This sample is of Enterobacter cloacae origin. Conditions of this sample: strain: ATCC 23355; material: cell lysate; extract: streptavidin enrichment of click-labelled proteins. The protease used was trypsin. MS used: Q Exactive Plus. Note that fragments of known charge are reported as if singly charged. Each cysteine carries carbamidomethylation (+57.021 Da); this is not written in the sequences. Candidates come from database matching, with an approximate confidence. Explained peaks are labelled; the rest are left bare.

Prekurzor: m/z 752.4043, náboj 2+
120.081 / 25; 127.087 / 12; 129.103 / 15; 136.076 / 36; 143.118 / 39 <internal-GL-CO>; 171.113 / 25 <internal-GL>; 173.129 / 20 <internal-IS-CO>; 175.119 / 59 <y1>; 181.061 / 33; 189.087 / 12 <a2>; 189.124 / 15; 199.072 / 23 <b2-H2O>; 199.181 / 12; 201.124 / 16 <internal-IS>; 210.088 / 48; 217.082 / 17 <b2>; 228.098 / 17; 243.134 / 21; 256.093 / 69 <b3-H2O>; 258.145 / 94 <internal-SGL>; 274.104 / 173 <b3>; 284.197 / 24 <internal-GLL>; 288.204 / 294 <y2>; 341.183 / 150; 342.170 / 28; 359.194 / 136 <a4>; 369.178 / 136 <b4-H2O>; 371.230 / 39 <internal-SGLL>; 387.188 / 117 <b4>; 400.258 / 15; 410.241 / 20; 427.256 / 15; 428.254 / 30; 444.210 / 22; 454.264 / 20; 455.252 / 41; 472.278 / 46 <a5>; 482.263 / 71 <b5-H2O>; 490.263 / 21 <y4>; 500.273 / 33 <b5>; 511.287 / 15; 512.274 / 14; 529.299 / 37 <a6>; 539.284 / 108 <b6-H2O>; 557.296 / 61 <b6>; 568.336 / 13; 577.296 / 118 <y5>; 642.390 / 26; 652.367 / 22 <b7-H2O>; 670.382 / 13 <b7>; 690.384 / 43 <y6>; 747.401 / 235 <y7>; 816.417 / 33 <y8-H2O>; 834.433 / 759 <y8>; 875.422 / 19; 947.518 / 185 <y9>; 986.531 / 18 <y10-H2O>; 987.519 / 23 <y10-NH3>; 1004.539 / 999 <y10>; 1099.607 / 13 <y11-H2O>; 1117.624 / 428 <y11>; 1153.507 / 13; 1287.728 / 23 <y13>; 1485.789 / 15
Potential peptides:
1. ESGLLGISGLSSDLR | possible, 50%
2. ESGLLGISGISSDLR | possible, 50%